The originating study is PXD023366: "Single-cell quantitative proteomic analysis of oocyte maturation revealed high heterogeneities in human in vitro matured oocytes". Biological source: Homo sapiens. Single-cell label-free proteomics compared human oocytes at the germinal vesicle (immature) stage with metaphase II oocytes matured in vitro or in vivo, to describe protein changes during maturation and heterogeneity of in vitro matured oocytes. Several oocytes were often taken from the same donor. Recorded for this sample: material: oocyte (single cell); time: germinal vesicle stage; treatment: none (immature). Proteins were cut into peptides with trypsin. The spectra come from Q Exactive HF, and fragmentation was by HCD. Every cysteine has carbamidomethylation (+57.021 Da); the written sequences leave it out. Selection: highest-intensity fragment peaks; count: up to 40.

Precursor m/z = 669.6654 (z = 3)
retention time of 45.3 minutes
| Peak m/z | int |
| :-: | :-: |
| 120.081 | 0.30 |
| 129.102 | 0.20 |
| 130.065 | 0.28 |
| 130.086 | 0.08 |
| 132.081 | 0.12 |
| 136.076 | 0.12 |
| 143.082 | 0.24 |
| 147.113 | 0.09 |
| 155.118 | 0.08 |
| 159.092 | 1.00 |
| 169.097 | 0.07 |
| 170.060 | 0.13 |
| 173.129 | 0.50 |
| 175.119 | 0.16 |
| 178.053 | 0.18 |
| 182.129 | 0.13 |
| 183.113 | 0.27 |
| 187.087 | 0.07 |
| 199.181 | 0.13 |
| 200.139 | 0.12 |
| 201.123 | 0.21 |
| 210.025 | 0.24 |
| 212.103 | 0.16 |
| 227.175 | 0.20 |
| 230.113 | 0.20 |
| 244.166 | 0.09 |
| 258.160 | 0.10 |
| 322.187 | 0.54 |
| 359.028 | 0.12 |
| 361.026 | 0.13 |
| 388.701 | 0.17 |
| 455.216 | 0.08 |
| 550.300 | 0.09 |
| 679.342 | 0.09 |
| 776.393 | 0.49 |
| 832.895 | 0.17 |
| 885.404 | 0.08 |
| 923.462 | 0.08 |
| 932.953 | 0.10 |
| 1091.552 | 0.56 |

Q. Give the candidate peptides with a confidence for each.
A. AASLGCNNKPAFPELDFR
Reliability: 99%

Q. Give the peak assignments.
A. 120.081 is immonium F, 143.082 is b2, 169.097 is internal PA, 173.129 is internal SL-CO, 175.119 is y1, 183.113 is internal SL-H2O, 201.123 is internal SL, 212.103 is b3-H2O, 230.113 is b3, 322.187 is y2, 388.701 is y6^2+, 455.216 is internal PELD, 550.300 is y4, 679.342 is y5, 776.393 is y6, 832.895 is y14^2+, 923.462 is y7, 932.953 is y16^2+, 1091.552 is y9

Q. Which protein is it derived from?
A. Nucleotidyltransferase MB21D2 (MB21D2, Q8IYB1), residues 11 to 28.

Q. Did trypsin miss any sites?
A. It has none.

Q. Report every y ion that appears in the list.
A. y1, y2, y4, y5, y6, y7, y9, y14 and y16.